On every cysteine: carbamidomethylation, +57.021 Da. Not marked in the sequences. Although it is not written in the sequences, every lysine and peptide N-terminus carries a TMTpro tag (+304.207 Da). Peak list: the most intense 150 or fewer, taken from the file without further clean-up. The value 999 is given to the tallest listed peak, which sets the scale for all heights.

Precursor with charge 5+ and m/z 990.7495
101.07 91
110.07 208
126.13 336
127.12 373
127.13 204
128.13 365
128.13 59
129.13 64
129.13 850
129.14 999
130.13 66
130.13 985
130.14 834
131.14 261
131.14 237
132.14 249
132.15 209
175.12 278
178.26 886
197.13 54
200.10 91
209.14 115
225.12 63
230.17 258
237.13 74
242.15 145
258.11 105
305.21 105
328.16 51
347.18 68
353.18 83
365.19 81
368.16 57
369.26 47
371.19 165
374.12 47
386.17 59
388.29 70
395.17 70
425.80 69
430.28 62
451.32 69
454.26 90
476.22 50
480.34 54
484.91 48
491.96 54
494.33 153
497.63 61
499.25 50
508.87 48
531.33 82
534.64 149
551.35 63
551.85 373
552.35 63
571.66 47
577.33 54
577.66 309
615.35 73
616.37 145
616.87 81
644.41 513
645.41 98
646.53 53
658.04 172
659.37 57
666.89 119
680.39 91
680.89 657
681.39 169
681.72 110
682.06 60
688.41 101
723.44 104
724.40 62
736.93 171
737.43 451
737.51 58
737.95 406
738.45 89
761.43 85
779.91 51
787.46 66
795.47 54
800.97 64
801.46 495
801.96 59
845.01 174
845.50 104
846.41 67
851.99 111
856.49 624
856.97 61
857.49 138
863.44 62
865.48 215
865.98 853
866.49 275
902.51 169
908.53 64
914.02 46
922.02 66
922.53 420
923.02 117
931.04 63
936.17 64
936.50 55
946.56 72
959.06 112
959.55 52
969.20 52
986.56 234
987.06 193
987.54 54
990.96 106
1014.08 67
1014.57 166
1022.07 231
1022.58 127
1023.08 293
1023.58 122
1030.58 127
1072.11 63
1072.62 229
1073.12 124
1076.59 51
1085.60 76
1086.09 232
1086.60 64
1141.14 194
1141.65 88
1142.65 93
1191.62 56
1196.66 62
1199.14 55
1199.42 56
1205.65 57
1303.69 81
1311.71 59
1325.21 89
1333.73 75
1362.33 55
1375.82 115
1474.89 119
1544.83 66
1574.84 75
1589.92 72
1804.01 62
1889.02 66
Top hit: KLHDEEIQELQAQIQEQHVQIDVDVSKPDLTAALR
Estimated confidence: confident
Calculated monoisotopic mass: 4948.7080 Da
Precursor error: +0.6 ppm
Matched intensity: 80%
Bonds covered: 28 of 34
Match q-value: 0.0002
Species: Mus musculus
Peak identities: {"101.07": "immonium Q", "110.07": "immonium H", "126.13": "reporter ion", "127.12": "reporter ion", "127.13": "reporter ion", "128.13": "reporter ion", "128.13": "reporter ion", "129.13": "reporter ion", "129.13": "reporter ion", "129.14": "reporter ion", "130.13": "reporter ion", "130.13": "reporter ion", "130.14": "reporter ion", "131.14": "reporter ion", "131.14": "reporter ion", "132.14": "reporter ion", "132.15": "reporter ion", "175.12": "y1+", "200.10": "internal QA", "209.14": "internal HV-CO", "237.13": "internal HV", "242.15": "internal IQ", "258.11": "internal QE", "305.21": "tag ion", "328.16": "internal QAQ", "353.18": "internal EIQ-H2O", "365.19": "internal QHV", "368.16": "internal QEQ-H2O", "369.26": "b1++", "371.19": "internal EIQ", "374.12": "internal DEE", "386.17": "internal QEQ", "395.17": "internal EQH", "425.80": "b2++", "430.28": "y4+", "454.26": "b6+++", "491.96": "b7+++", "494.33": "b3++", "499.25": "internal QELQ", "531.33": "y5+", "534.64": "b8+++", "551.85": "b4++", "552.35": "b4++ 13C", "577.66": "b9+++", "615.35": "b10+++", "616.37": "b5++", "616.87": "b5++ 13C", "644.41": "y6+", "645.41": "y6+ 13C", "658.04": "b11+++", "680.89": "b6++", "681.39": "b6++ 13C", "688.41": "y10++", "724.40": "b13+++", "737.43": "b7++", "737.51": "b1+", "737.95": "y11++", "738.45": "y11++ 13C", "795.47": "y12++", "801.46": "b8++", "801.96": "b8++ 13C", "845.01": "y13++", "856.49": "y8+", "856.97": "b9-H2O++", "857.49": "y8+ 13C", "865.98": "b9++", "866.49": "b9++ 13C", "902.51": "y14++", "914.02": "b10-NH3++", "922.53": "b10++", "923.02": "b10++ 13C", "936.17": "b18+++", "936.50": "b18+++ 13C", "959.06": "y15++", "959.55": "y15++ 13C", "969.20": "b19+++", "986.56": "b11++", "987.06": "b11++ 13C", "1014.08": "y16-H2O++", "1014.57": "y16-NH3++", "1022.07": "b12++", "1022.58": "b12++ 13C", "1023.08": "y16++", "1023.58": "y16++ 13C", "1072.62": "y17++", "1073.12": "y17++ 13C", "1086.09": "b13++", "1086.60": "b13++ 13C", "1141.14": "y18++", "1141.65": "y18++ 13C", "1142.65": "b14++", "1196.66": "y19-NH3++", "1325.21": "y21-NH3++", "1333.73": "y21++", "1375.82": "y10+", "1474.89": "y11+", "1544.83": "y25-H2O++", "1589.92": "y12+", "1804.01": "y14+"}

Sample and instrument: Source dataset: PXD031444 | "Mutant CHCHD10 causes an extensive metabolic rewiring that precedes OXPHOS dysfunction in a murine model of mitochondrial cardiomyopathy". Sample source (organism): Mus musculus. Experimental condition: material: heart. Proteolysis: trypsin. MS2 spectra: HCD, acquired on Orbitrap Fusion Lumos.